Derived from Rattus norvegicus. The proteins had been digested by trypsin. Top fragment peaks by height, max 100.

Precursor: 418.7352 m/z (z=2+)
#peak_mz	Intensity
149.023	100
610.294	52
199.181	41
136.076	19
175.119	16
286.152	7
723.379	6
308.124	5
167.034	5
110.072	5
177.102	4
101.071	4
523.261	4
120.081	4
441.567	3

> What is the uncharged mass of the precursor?
Neutral mass = 2 × (m/z − 1.00728) = 835.456 Da.

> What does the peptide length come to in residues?
Its length is 7 residues.

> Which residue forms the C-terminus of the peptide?
That is arginine (R).

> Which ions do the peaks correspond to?
175.119 is y1 +R, 523.261 is y4 +GYQ, 610.294 is y5 +S, 723.379 is y6 +I, 286.152 is y2-NH3, 199.181 is a2, 308.124 is int. SGY, 101.071 is imm(Q), 136.076 is imm(Y)

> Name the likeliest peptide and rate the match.
LISGYQR (high)